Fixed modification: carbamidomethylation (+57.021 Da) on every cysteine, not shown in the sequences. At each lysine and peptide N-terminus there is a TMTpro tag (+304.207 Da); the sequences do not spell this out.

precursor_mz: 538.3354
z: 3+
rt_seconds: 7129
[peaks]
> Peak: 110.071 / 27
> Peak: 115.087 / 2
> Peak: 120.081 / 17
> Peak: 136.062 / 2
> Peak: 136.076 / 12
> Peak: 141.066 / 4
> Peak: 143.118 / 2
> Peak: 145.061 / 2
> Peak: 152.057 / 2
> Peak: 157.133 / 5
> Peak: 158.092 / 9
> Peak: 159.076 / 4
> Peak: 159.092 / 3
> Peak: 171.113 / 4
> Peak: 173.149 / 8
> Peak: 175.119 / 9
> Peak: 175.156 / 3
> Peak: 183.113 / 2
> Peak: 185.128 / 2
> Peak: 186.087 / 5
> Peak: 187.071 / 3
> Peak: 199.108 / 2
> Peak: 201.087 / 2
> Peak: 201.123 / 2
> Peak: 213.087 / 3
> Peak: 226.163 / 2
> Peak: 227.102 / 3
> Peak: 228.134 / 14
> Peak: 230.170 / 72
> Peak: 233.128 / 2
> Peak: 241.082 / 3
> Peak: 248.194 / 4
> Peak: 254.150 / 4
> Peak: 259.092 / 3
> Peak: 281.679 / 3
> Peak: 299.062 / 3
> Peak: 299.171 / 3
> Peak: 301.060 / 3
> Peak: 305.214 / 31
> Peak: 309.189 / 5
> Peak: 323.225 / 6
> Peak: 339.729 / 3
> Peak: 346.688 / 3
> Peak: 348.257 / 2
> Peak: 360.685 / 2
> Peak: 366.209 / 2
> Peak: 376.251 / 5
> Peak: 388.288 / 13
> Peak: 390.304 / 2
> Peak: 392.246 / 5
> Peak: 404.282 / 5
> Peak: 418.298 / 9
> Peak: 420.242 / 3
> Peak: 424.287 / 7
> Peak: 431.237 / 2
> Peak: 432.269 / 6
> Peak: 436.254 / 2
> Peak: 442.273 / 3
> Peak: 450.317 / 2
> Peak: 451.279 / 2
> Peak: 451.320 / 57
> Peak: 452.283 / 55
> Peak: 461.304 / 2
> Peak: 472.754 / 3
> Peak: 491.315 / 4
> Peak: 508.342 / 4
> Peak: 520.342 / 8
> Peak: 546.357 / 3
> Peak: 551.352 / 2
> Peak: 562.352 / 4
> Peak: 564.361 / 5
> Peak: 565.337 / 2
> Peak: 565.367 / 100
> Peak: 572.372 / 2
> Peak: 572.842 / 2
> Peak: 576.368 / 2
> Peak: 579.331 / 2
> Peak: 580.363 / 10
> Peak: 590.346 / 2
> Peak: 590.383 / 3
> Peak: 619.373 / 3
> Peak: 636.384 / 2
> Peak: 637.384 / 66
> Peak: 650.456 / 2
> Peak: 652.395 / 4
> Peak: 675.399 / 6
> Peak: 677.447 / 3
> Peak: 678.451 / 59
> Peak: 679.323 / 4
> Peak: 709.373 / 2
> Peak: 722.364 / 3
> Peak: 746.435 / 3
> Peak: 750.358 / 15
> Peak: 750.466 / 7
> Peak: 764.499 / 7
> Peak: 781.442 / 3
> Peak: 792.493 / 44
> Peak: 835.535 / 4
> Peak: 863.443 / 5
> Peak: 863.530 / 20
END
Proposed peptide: FILNALGEK - 0.99
Mods: only the fixed ones; Mass error: -0.1 ppm; Intensity explained: 61%; Cleavages seen: 8 of 8; Protein: Valine--tRNA ligase, mitochondrial (VARS2, Q5ST30); Protein positions: 755-763
Annotation: [(120.081, "F immonium"), (143.118, "LG-CO internal"), (157.133, "AL-CO internal"), (158.092, "NA-CO internal"), (159.076, "GE-CO internal"), (171.113, "LG internal"), (185.128, "AL internal"), (186.087, "NA internal"), (187.071, "GE internal"), (226.163, "y1++"), (228.134, "LN internal"), (281.679, "y2-H2O++"), (299.171, "LNA internal"), (305.214, "intact tag"), (424.287, "a1+"), (451.320, "y1+"), (452.283, "b1+"), (562.352, "y2-H2O+"), (565.367, "b2+"), (580.363, "y2+"), (619.373, "y3-H2O+"), (637.384, "y3+"), (650.456, "a3+"), (678.451, "b3+"), (750.466, "y4+"), (764.499, "a4+"), (792.493, "b4+"), (835.535, "a5+"), (863.530, "b5+")]

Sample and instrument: Taxonomy: Homo sapiens. Cardiomyocytes were lysed in SDS, reduced, alkylated, digested with trypsin, labelled with TMTpro, pooled and split into 20 high-pH fractions. FFPE heart tissue was digested label-free. Both were run on nanoLC C18 with Orbitrap Exploris 480 DDA. Proteolysis: trypsin. Instrument: Orbitrap Exploris 480, HCD.